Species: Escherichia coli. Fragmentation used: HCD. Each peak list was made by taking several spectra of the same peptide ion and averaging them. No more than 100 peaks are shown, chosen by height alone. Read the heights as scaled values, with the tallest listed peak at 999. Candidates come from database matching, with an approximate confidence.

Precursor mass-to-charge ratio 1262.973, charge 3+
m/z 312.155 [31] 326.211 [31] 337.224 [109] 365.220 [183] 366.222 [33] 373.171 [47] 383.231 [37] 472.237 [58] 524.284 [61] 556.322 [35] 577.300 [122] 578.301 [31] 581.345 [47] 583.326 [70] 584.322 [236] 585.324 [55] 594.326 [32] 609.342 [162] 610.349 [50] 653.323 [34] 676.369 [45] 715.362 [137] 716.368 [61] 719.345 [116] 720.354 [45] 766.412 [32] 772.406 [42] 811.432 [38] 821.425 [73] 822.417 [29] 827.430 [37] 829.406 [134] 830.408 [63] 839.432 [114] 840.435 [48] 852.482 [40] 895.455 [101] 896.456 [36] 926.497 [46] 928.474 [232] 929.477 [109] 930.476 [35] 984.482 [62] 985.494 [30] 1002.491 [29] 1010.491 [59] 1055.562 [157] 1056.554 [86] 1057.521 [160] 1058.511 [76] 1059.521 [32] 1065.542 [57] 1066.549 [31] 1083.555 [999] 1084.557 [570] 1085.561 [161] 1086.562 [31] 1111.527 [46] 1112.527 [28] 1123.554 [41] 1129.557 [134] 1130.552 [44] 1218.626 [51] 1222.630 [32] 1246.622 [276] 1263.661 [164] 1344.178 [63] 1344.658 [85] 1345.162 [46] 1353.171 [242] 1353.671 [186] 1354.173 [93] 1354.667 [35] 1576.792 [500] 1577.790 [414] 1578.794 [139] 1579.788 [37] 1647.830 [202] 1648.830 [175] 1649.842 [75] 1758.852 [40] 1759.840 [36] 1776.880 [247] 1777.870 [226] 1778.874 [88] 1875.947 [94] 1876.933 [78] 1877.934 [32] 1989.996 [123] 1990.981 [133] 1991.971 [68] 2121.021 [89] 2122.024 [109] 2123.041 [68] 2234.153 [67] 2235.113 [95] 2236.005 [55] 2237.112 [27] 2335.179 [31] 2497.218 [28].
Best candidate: AYPIN[+0.9840]KLHKAHYVLM[+15.9949]N[+0.9840]VEAPQEVIDELETTFR (85%)
Mods: deamidation on N5, oxidation on M15 and deamidation on N16 | Formula: C171H264N42O53S | Monoisotopic mass: 3785.8975 Da | Share of listed intensity explained: 27% | Order not shown by the fragments: A1-N16, P20-Q21, V23-I24, T29-R32
What each peak is: 524.284 = y4; 653.323 = y5; 766.412 = y6; 895.455 = y7; 896.456 = y7 isotope; 1010.491 = y8; 1218.626 = b21++; 1222.630 = y10; 1576.792 = y13; 1577.790 = y13 isotope; 1578.794 = y13 2nd isotope; 1579.788 = y13 3rd isotope; 1647.830 = y14; 1648.830 = y14 isotope; 1649.842 = y14 2nd isotope; 1758.852 = y15-H2O; 1759.840 = y15-H2O isotope; 1776.880 = y15; 1777.870 = y15 isotope; 1778.874 = y15 2nd isotope; 1875.947 = y16; 1876.933 = y16 isotope; 1877.934 = y16 2nd isotope